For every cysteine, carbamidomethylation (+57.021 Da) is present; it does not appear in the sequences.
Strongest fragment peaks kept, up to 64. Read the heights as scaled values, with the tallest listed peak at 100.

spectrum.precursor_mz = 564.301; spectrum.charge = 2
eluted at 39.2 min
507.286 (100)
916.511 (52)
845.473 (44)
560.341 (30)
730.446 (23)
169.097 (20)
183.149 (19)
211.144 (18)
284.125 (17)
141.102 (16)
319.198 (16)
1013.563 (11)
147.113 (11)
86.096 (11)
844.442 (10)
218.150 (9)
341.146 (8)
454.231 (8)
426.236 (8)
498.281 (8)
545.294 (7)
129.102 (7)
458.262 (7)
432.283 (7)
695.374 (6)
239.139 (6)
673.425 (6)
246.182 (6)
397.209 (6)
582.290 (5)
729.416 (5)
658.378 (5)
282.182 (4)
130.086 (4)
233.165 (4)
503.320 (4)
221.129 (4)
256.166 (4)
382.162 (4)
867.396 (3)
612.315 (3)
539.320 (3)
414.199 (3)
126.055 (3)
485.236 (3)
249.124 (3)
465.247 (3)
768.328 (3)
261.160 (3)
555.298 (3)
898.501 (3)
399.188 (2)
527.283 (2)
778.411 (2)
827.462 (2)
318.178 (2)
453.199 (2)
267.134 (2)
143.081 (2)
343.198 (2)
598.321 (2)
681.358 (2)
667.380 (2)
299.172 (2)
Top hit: [Acetyl]-QLDALSPDVK
Confidence: 35%
Identified fragments:
507.286 (100) (?)
916.511 (52) (?)
845.473 (44) (?)
560.341 (30) (?)
730.446 (23) (?)
169.097 (20) (?)
183.149 (19) (?)
211.144 (18) (?)
284.125 (17) (?)
141.102 (16) (?)
319.198 (16) (?)
1013.563 (11) (?)
147.113 (11) (y1)
86.096 (11) (immonium L/I)
844.442 (10) (y8)
218.150 (9) (?)
341.146 (8) (?)
454.231 (8) (?)
426.236 (8) (?)
498.281 (8) (?)
545.294 (7) (y5)
129.102 (7) (y1-H2O)
458.262 (7) (y4)
432.283 (7) (?)
695.374 (6) (?)
239.139 (6) (?)
673.425 (6) (?)
246.182 (6) (y2)
397.209 (6) (?)
582.290 (5) (?)
729.416 (5) (y7)
658.378 (5) (y6)
282.182 (4) (?)
130.086 (4) (y1-NH3)
233.165 (4) (?)
503.320 (4) (?)
221.129 (4) (?)
256.166 (4) (a2)
382.162 (4) (b3-NH3)
867.396 (3) (?)
612.315 (3) (?)
539.320 (3) (?)
414.199 (3) (?)
126.055 (3) (?)
485.236 (3) (?)
249.124 (3) (?)
465.247 (3) (?)
768.328 (3) (?)
261.160 (3) (?)
555.298 (3) (prec-H2O(2+))
898.501 (3) (?)
399.188 (2) (b3)
527.283 (2) (y5-H2O)
778.411 (2) (?)
827.462 (2) (?)
318.178 (2) (?)
453.199 (2) (b4-NH3)
267.134 (2) (b2-NH3)
143.081 (2) (a1)
343.198 (2) (y3-H2O)
598.321 (2) (?)
681.358 (2) (?)
667.380 (2) (?)
299.172 (2) (?)

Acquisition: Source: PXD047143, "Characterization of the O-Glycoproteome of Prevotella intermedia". The sample comes from Prevotella intermedia ATCC 25611 = DSM 20706. Sample conditions: strain: ATCC 25611. Proteolytic enzyme: trypsin. What were the spectra measured on? Orbitrap Fusion Lumos.